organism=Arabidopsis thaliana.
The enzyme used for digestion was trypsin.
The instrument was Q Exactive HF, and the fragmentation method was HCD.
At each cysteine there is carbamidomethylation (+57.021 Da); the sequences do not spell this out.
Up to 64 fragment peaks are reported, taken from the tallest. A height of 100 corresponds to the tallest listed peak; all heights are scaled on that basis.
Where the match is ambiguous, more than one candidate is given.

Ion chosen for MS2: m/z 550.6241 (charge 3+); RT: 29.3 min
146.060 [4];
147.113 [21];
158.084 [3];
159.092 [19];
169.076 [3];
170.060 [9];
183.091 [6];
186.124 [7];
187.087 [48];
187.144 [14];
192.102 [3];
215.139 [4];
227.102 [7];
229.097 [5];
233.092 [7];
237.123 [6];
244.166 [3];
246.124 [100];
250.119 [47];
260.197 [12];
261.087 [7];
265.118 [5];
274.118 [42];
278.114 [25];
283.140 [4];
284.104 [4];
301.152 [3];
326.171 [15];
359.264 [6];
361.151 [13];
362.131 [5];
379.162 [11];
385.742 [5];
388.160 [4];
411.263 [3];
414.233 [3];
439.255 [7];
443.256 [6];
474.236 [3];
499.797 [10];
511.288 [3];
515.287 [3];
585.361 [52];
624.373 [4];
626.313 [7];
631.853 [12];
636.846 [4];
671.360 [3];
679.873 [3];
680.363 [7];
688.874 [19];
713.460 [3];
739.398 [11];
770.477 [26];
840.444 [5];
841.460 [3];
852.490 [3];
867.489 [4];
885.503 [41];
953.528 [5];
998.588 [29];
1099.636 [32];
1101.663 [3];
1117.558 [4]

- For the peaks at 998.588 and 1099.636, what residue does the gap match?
  Observed difference: 101.048. Matching residue: threonine (T). Residue mass: 101.048.

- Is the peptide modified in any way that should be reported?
  No.

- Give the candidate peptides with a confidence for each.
  SWNYTLDGKPEVIK
Confidence: firm, 99%

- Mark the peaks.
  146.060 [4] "?";
147.113 [21] "y1";
158.084 [3] "?";
159.092 [19] "Imm-W";
169.076 [3] "?";
170.060 [9] "?";
183.091 [6] "?";
186.124 [7] "int(GK)";
187.087 [48] "?";
187.144 [14] "int(TL-CO)";
192.102 [3] "?";
215.139 [4] "int(TL)";
227.102 [7] "int(PE)";
229.097 [5] "?";
233.092 [7] "?";
237.123 [6] "int(YT-CO)";
244.166 [3] "?";
246.124 [100] "a2";
250.119 [47] "int(NY-CO)";
260.197 [12] "y2";
261.087 [7] "?";
265.118 [5] "int(YT)";
274.118 [42] "b2";
278.114 [25] "int(NY)";
283.140 [4] "?";
284.104 [4] "?";
301.152 [3] "int(DGK)";
326.171 [15] "int(PEV)";
359.264 [6] "y3";
361.151 [13] "int(NYT-H2O)";
362.131 [5] "?";
379.162 [11] "int(NYT)";
385.742 [5] "y7++";
388.160 [4] "b3";
411.263 [3] "?";
414.233 [3] "int(LDGK)";
439.255 [7] "int(PEVI)";
443.256 [6] "y8++";
474.236 [3] "?";
499.797 [10] "y9++";
511.288 [3] "?";
515.287 [3] "?";
585.361 [52] "y5";
624.373 [4] "?";
626.313 [7] "?";
631.853 [12] "y11++";
636.846 [4] "?";
671.360 [3] "?";
679.873 [3] "y12-H2O++";
680.363 [7] "y12-NH3++";
688.874 [19] "y12++";
713.460 [3] "y6";
739.398 [11] "?";
770.477 [26] "y7";
840.444 [5] "?";
841.460 [3] "?";
852.490 [3] "?";
867.489 [4] "y8-H2O";
885.503 [41] "y8";
953.528 [5] "?";
998.588 [29] "y9";
1099.636 [32] "y10";
1101.663 [3] "?";
1117.558 [4] "?"

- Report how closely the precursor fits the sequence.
  Calc. m/z 550.6226, error +2.7 ppm.

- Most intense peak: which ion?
  At m/z 246.124 the ion is a2, which denotes the first 2 residues (SW), charge 1+, minus CO.